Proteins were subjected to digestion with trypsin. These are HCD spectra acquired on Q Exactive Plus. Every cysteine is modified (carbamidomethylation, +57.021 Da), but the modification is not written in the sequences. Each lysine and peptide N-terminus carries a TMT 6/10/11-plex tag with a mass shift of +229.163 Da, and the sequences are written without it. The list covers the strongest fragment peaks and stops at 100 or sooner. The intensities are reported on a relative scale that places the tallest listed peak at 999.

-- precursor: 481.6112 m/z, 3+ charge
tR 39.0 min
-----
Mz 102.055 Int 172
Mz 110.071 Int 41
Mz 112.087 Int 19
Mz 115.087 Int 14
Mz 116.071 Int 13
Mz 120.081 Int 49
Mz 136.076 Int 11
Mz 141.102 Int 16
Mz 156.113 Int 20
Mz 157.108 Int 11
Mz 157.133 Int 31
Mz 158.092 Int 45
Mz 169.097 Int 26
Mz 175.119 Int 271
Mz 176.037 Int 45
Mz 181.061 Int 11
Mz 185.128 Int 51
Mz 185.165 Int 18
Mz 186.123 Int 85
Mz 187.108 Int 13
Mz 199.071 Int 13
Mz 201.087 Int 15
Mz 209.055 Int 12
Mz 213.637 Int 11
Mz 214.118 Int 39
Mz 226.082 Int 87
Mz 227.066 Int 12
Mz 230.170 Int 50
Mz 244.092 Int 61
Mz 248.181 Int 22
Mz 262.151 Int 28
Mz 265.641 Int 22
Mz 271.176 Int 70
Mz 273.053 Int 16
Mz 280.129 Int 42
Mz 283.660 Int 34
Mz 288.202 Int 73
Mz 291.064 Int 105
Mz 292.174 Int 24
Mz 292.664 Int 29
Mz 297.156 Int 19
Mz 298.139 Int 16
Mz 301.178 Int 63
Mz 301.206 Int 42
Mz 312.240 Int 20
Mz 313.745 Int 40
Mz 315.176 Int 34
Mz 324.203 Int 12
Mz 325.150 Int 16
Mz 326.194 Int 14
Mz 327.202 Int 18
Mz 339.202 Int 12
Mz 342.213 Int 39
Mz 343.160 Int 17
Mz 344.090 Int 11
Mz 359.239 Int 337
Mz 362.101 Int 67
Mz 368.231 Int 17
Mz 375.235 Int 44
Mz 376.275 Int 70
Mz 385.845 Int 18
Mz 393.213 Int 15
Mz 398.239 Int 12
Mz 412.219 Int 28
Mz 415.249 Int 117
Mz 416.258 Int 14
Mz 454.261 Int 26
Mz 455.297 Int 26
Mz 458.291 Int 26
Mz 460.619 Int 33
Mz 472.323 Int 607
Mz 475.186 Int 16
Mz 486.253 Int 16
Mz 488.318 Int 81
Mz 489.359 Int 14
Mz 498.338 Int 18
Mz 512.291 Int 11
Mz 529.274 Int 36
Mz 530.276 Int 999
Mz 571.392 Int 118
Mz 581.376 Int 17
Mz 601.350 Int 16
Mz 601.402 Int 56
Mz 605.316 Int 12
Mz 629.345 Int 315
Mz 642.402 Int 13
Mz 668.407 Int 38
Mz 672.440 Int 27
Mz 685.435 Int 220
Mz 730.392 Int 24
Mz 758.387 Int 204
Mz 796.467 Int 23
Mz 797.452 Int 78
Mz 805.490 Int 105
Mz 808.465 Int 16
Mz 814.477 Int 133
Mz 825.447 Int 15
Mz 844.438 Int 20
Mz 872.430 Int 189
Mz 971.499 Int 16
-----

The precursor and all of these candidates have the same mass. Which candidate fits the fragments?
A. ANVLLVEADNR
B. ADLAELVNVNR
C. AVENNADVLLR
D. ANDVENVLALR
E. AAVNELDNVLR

D

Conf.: confident, 99%
Annotated peaks:
175.119,y1 +R
288.202,y2 +L
359.239,y3 +A
472.323,y4 +L
571.392,y5 +V
685.435,y6 +N
814.477,y7 +E
301.206,b1 +A
415.249,b2 +N
530.276,b3 +D
629.345,b4 +V
758.387,b5 +E
872.430,b6 +N
971.499,b7 +V
157.108,y1-H2O
158.092,y1-NH3
271.176,y2-NH3
342.213,y3-NH3
455.297,y4-NH3
668.407,y6-NH3
796.467,y7-H2O
797.452,y7-NH3
601.350,a4
730.392,a5
844.438,a6
157.133,internal LA-CO
185.128,internal LA
186.123,internal NV-CO
214.118,internal NV
226.082,internal EN-H2O
244.092,internal EN
325.150,internal VEN-H2O
327.202,internal NVL
343.160,internal VEN
398.239,internal NVLA
102.055,immonium E
112.087,immonium R-NH3
230.170,tag ion